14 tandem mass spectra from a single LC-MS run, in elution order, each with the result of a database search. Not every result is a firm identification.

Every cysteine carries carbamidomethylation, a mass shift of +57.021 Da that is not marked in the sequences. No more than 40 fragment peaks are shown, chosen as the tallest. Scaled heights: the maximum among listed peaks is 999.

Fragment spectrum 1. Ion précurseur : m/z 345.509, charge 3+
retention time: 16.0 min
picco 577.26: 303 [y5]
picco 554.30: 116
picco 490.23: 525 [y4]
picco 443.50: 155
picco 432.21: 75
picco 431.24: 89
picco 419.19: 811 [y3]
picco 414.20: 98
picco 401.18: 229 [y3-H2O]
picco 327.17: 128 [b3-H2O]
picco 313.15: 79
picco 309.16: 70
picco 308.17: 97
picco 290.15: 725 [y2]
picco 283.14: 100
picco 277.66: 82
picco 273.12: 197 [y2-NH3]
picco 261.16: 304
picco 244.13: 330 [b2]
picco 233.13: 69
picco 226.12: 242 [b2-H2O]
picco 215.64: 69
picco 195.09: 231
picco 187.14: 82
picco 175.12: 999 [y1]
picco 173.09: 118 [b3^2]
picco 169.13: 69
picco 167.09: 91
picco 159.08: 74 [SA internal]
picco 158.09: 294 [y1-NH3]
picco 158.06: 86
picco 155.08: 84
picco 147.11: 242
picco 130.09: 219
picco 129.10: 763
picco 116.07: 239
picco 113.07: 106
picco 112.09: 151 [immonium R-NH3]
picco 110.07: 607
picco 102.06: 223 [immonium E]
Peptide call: DKTISAEDR, 98%
Monoisotopic mass: 1033.5040 Da
Intensity explained: 56%
From protein: Cysteine--tRNA ligase (cysS, A0A0B7GS82)

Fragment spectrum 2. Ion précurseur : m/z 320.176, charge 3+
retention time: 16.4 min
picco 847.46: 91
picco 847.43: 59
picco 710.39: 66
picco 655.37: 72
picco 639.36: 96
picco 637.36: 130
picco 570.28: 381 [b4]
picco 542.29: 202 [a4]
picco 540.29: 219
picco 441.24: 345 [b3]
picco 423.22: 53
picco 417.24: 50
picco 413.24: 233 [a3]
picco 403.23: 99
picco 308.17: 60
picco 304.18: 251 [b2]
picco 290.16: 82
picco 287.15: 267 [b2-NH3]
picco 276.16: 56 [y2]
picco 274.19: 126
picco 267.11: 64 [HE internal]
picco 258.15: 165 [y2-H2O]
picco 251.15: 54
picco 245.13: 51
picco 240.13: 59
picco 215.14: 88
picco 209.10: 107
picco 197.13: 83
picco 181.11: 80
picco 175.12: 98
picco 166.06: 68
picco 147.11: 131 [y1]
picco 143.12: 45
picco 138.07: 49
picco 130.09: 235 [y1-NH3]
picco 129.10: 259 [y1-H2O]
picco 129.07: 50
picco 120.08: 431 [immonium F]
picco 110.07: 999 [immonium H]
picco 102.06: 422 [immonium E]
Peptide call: FRHEIEK, 99%
Monoisotopic mass: 957.5032 Da
Intensity explained: 69%
Likely co-fragmented peptide: IHAVHEVR (3+), giving y1 175.12, b2 251.15, y2 274.19, y3 403.23, y4 540.29, y5 639.36, y6 710.39, y7 847.46

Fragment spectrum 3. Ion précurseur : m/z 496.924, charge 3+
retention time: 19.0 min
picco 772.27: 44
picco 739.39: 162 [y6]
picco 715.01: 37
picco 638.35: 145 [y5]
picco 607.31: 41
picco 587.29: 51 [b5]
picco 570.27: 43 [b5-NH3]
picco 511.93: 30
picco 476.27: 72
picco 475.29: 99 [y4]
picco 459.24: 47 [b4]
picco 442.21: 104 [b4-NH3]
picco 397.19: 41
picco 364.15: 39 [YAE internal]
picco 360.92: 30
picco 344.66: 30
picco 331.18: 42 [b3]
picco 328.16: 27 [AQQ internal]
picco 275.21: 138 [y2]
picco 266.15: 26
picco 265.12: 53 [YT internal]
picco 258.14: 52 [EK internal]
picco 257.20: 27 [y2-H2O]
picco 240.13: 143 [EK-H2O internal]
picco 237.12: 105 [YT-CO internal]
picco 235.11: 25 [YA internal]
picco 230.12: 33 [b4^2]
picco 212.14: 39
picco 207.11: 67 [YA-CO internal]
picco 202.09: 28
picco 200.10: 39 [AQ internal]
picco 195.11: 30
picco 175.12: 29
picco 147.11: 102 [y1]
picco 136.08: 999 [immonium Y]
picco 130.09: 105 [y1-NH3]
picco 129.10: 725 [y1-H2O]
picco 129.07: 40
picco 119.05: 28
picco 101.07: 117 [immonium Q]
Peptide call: KMAQQYTYAEKK, 99%
Monoisotopic mass: 1487.7442 Da
Intensity explained: 87%
From protein: Histidine--tRNA ligase (hisS, A0AAE6M688)

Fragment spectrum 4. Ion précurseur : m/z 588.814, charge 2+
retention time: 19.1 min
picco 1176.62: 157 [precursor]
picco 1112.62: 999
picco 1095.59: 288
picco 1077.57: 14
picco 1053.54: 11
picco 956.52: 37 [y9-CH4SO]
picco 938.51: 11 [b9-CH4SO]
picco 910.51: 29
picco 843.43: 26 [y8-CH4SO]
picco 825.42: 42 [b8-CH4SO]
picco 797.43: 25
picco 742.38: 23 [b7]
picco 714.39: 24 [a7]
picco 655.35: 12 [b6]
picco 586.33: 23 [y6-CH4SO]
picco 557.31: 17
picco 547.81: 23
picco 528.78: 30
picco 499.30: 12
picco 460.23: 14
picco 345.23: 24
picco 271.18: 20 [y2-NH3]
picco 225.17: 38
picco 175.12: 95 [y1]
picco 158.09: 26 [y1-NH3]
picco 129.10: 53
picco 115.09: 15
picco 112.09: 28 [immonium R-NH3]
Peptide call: RIQEGASM(+15.99)IR, 90%
Monoisotopic mass: 1175.6081 Da
Intensity explained: 25%
From protein: Pyridoxal 5'-phosphate synthase subunit PdxS (pdxS, A0A0B7GZH6)

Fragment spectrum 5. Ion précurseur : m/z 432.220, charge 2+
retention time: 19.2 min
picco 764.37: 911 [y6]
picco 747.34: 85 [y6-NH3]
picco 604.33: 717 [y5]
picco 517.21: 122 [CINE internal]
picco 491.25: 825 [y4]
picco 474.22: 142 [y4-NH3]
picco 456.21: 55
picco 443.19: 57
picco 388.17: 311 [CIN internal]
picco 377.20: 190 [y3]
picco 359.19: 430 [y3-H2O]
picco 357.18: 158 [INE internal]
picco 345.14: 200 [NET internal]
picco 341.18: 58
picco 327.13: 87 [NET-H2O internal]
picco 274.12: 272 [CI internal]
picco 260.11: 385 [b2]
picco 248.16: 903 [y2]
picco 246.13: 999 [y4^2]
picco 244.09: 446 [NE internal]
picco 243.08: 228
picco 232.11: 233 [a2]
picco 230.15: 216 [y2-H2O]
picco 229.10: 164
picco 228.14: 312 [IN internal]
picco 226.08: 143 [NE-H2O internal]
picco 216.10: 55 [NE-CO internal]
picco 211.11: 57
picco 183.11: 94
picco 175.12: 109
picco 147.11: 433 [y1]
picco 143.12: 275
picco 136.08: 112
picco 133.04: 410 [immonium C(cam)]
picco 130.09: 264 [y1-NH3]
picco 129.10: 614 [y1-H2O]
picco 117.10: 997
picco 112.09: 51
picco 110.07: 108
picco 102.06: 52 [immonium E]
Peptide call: VCINETK, 99%
Monoisotopic mass: 862.4219 Da
Intensity explained: 81%
From protein: Electron transport complex, RnfABCDGE type, G subunit (rnfG, A0A0B7GRV7)

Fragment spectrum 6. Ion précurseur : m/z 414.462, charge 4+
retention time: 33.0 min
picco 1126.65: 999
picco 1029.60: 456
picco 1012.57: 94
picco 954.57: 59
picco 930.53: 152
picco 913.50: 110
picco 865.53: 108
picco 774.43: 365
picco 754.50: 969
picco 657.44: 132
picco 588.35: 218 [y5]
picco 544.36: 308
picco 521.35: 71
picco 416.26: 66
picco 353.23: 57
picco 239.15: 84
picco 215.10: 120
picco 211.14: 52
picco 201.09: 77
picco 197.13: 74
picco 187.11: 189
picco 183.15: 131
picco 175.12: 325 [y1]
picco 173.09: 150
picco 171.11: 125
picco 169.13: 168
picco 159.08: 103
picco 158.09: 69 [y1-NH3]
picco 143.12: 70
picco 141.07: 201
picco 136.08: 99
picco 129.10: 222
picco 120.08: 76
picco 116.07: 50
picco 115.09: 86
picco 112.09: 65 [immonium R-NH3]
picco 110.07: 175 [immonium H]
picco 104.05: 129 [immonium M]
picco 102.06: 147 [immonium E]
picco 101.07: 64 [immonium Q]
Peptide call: MAEQLEHLDPTSKR, 60%
Likely co-fragmented peptide: ADVAEPIKQLR (3+), giving y3 416.26, y4 544.36, y5 657.44, y6 754.50, y8 954.57

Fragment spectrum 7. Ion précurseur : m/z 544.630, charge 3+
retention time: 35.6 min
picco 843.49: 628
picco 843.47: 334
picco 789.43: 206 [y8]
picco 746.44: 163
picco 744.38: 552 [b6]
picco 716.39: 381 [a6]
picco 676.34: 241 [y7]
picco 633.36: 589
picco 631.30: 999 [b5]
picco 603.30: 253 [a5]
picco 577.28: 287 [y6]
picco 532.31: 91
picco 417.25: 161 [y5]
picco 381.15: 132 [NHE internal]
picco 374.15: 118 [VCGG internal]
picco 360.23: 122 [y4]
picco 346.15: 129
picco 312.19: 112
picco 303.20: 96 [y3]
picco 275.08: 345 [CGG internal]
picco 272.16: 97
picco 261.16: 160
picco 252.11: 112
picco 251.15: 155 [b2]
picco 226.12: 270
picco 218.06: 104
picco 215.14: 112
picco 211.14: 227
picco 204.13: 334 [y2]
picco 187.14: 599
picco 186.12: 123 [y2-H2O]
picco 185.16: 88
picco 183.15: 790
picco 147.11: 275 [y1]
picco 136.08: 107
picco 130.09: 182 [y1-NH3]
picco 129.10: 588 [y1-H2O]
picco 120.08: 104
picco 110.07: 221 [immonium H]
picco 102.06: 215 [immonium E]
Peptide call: LHNHEIVLVCGGVGK, 99%
Monoisotopic mass: 1630.8613 Da
Intensity explained: 55%

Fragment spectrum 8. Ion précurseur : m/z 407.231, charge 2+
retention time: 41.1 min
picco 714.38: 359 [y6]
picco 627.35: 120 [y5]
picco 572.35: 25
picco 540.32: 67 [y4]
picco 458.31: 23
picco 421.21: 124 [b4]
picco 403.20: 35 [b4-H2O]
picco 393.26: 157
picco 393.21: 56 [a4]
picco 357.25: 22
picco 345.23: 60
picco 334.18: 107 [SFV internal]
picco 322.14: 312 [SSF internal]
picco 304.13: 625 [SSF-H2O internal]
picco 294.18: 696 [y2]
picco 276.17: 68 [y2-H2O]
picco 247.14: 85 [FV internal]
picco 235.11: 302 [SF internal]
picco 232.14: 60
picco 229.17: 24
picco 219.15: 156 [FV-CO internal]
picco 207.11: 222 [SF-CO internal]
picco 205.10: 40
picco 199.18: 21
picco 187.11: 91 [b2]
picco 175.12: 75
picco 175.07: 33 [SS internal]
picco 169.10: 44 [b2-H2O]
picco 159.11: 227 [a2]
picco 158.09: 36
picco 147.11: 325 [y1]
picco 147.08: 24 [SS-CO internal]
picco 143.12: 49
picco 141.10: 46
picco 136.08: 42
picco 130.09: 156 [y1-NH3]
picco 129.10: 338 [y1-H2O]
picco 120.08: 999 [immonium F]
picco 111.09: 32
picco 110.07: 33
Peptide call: VSSFVFK, 99%
Monoisotopic mass: 812.4432 Da
Intensity explained: 88%

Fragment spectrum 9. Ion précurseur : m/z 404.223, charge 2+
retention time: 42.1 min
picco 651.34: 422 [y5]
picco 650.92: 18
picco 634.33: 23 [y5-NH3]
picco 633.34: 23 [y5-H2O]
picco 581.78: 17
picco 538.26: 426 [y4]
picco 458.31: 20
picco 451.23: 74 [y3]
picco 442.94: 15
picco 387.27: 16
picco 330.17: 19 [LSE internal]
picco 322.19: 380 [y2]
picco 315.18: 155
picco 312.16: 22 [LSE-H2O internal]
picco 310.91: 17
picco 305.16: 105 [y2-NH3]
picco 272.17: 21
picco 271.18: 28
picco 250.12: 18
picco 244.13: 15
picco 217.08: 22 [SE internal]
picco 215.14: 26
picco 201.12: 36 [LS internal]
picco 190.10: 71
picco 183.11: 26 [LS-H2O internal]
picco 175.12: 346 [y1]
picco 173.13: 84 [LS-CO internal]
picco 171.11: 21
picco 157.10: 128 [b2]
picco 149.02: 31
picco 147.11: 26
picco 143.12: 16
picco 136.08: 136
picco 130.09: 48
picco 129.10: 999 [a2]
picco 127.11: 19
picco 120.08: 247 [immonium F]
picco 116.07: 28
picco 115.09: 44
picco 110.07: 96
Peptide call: GVLSEFR, 99%
Monoisotopic mass: 806.4287 Da
Intensity explained: 79%

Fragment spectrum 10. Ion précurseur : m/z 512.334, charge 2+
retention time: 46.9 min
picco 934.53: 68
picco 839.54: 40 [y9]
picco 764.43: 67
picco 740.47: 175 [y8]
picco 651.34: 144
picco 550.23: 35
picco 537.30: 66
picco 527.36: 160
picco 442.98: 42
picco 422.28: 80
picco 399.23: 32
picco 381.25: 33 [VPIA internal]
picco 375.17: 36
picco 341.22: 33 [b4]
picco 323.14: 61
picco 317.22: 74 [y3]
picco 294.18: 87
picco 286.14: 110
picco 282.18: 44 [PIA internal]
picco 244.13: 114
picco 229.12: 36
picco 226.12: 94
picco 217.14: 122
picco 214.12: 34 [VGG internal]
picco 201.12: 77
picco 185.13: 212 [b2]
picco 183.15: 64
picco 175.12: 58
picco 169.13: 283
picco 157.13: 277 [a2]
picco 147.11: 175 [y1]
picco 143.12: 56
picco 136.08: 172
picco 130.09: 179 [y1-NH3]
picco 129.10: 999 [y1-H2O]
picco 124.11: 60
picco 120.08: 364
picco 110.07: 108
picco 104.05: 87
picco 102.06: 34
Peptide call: ALVGGVPIAVK, 99%
Monoisotopic mass: 1022.6488 Da
Intensity explained: 46%
From protein: PASTA domain-containing protein (FUT82_09325, A0A0B7GWH7)

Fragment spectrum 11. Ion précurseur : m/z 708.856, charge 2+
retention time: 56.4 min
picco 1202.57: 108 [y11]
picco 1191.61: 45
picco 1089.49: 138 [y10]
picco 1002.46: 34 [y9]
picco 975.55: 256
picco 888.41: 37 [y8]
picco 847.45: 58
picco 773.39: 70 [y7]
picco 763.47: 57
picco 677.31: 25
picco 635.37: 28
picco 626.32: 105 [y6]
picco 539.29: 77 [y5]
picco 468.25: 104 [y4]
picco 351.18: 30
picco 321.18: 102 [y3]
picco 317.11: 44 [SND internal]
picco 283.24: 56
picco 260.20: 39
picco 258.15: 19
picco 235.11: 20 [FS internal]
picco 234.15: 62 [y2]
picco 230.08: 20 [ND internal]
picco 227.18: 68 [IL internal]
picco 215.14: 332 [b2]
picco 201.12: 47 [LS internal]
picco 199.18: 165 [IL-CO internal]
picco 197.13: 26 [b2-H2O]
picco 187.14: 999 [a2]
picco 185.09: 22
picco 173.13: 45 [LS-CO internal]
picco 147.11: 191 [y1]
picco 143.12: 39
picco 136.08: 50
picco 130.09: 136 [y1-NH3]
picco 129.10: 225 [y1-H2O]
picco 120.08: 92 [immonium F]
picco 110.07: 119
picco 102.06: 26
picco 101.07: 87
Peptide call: TILSNDFSAFSSK, 99%
Monoisotopic mass: 1415.6933 Da
Intensity explained: 77%

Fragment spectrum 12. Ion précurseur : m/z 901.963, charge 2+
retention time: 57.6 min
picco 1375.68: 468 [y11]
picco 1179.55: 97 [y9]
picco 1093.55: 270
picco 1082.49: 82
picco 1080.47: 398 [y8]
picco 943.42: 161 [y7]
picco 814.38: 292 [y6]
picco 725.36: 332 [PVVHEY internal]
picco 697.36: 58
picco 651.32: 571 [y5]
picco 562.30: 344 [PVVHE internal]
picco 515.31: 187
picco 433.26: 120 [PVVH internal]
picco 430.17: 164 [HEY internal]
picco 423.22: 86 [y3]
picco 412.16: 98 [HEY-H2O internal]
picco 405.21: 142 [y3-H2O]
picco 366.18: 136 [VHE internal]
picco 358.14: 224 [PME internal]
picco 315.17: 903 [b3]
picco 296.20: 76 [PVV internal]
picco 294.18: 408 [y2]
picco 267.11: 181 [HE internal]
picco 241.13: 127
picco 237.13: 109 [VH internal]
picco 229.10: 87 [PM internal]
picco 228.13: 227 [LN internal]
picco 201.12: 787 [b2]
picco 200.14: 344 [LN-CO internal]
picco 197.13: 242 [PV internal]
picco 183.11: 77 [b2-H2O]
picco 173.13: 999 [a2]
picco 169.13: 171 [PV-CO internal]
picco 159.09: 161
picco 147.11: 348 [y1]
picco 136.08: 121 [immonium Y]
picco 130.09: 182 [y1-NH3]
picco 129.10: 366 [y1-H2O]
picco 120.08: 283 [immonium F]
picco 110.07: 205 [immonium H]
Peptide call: SLNLPVVHEYPMEFK, 99%
Monoisotopic mass: 1801.9073 Da
Intensity explained: 92%
From protein: NAD nucleotidase (nadN, A0AAE6ISJ6)

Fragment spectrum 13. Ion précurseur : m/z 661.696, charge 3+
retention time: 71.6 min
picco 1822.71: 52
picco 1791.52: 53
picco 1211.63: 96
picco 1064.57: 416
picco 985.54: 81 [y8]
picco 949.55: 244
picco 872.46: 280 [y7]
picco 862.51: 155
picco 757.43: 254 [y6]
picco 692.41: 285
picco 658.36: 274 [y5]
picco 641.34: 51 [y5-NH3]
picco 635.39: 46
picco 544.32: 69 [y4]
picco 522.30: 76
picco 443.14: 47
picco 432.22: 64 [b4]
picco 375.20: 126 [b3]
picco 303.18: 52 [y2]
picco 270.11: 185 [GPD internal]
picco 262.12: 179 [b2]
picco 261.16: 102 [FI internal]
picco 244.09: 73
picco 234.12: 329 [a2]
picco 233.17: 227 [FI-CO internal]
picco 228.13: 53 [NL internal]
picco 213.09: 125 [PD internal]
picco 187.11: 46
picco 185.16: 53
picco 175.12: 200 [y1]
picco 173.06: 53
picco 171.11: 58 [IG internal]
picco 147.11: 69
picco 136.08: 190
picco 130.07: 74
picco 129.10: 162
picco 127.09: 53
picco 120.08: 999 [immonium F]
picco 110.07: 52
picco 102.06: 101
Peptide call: NFIGILAGPDIDVNLQQR, 99%
Monoisotopic mass: 1982.0585 Da
Intensity explained: 61%

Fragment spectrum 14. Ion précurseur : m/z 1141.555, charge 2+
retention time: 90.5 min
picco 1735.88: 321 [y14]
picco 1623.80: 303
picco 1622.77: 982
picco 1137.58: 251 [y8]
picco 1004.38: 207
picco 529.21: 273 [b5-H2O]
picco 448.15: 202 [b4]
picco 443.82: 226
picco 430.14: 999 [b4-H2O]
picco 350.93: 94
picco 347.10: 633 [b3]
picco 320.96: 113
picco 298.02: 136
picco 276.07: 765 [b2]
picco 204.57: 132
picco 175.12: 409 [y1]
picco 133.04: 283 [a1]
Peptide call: CDATVIGALEDICWLYNIR, 90%
Monoisotopic mass: 2281.0871 Da
Intensity explained: 65%
From protein: Aminopeptidase P family protein (FUT82_13130, A0A0B7GR24)

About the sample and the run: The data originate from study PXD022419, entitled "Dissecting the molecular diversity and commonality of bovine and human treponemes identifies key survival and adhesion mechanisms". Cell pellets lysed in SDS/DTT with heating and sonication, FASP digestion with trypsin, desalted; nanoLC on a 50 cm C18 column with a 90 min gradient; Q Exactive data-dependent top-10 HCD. Experimental condition: material: cell pellet. The protein sample was treated with trypsin for digestion. Instrument used: Q Exactive.